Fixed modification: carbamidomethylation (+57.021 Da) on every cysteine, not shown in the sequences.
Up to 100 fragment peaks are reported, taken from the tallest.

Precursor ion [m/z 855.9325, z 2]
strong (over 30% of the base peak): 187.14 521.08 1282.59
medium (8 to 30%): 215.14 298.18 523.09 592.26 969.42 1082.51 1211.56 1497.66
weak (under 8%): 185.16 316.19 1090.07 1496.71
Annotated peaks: 187.14 a2, 215.14 b2, 298.18 b3-H2O, 316.19 b3, 592.26 y6, 969.42 y9, 1082.51 y10, 1211.56 y11, 1282.59 y12, 1496.71 y14
Match: TLTLAEIDYVSGGSER
Assignment confidence: good
Other candidates: n/a
Modified residues: none | Chemical formula: C73H119N19O28 | Calculated monoisotopic mass: 1709.8472 Da | Mass error: +1.9 ppm | Bonds covered: 7 of 15 | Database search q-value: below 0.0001 | From protein: Killing protein CdzD (cdzD, A0A0H3J1I9) | Location: 3-18 | Precursor neutral mass: 1709.850 Da | Residues the ladder does not order: T1-L2, D8-V10, S11-R16

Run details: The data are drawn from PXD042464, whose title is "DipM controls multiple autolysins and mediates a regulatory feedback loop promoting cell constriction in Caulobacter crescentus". Origin (species): Caulobacter vibrioides. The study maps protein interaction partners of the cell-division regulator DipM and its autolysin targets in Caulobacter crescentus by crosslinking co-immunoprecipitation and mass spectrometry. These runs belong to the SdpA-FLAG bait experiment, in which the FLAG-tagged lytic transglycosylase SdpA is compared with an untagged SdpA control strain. Sample conditions: strain: NA1000 derivative; material: cells; extract: anti-FLAG co-immunoprecipitation after formaldehyde crosslinking. Digestion of the proteins employed trypsin. Recorded with HCD fragmentation (instrument: Q Exactive Plus).